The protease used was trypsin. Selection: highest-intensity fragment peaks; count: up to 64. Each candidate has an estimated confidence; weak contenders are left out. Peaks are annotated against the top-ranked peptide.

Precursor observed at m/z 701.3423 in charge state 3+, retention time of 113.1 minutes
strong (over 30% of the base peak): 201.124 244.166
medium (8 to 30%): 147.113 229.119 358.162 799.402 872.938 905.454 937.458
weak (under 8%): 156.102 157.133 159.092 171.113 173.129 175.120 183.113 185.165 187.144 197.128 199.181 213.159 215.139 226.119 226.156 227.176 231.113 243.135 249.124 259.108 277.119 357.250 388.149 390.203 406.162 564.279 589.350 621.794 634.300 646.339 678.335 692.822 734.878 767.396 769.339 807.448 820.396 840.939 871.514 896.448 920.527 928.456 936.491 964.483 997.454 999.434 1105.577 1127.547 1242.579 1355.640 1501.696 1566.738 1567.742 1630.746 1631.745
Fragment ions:
147.113,y1
199.181,int. LL-CO
201.124,a2
215.139,int. IE-CO
226.156,y2-H2O
227.176,int. LL
229.119,b2
243.135,int. IE
244.166,y2
249.124,int. EF-CO
259.108,int. EF-H2O
277.119,int. EF
357.250,y3
358.162,b3
388.149,int. EFE-H2O
390.203,int. IEF
406.162,int. EFE
621.794,y11++
646.339,y12-CH4SO++
678.335,y12++
734.878,y13++
767.396,y14-CH4SO++
799.402,y14++
840.939,y15-CH4SO++
872.938,y15++
905.454,y16-CH4SO++
928.456,y16-H2O++
937.458,y16++
997.454,b8
1105.577,y10
1242.579,y11
Possible peptides:
  DIEFELLDYGPNGM(+15.99)LLPK with a sodium ion in place of a proton (+21.982 Da) (unlocalised) (confidence 85%)
Species: Homo sapiens | Observed mass: 2101.005 Da